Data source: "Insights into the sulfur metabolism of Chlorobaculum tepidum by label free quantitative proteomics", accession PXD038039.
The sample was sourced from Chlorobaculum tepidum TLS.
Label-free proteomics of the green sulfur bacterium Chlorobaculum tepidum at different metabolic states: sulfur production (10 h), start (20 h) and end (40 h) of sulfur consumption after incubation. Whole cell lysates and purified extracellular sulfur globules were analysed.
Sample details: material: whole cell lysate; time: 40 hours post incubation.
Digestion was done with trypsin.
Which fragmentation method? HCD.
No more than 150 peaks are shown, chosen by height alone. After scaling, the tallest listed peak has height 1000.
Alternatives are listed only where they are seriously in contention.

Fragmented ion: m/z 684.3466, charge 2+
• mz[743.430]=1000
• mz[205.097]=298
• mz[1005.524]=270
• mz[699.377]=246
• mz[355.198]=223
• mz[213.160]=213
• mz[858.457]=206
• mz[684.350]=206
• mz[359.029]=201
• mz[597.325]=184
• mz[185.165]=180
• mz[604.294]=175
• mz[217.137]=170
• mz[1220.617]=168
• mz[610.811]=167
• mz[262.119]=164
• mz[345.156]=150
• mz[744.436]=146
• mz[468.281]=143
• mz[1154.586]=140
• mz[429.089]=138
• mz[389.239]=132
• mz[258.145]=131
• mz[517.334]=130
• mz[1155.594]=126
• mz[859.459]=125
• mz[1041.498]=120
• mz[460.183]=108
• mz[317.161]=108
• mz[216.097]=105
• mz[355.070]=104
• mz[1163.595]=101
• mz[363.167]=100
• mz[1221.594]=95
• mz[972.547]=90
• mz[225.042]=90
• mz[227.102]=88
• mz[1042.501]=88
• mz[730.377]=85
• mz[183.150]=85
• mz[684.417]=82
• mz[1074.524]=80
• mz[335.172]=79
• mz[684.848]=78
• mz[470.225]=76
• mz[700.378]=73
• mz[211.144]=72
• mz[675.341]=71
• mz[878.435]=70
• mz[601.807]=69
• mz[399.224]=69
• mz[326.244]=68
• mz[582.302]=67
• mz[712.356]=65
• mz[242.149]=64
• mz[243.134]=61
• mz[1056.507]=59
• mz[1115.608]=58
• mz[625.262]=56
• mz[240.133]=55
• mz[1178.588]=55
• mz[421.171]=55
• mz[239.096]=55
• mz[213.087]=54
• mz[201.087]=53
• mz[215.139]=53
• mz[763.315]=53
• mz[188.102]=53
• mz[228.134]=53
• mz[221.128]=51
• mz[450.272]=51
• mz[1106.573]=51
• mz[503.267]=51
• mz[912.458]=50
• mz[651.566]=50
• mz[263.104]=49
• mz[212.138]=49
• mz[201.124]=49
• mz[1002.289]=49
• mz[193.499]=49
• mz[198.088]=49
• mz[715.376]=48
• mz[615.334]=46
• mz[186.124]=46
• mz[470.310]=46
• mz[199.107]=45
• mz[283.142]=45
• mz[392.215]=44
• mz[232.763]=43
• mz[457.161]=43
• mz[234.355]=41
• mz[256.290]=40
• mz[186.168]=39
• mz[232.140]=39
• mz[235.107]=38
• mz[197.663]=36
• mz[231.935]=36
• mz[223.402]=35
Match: FGGTFDPEKLEK (prob. 0.99)
Chemical formula: C63H94N14O20
Error: +1.3 ppm
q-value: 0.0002
From protein: DUF4177 domain-containing protein (CT0485, Q8KF47)
Termini: one end was not made by the enzyme
Ions assigned:
mz,ion
198.09,internal GGT-H2O
205.10,b_2
216.10,internal GGT
258.15,y_2-H2O
262.12,b_3
335.17,a_4
345.16,b_4-H2O
355.20,internal PEK
363.17,b_4
389.24,y_3
421.17,internal GTFD
468.28,internal PEKL
470.23,internal DPEK
503.27,y_8^2+
517.33,y_4
582.30,y_10^2+
597.33,internal PEKLE
601.81,y_11-H2O^2+
610.81,y_11^2+
625.26,b_6
675.34,p-H2O^2+
684.35,p^2+
684.85,p^2+ M+1
743.43,y_6
744.44,y_6 M+1
858.46,y_7
859.46,y_7 M+1
1005.52,y_8
1074.52,b_10-H2O
1106.57,y_9
1163.60,y_10
1220.62,y_11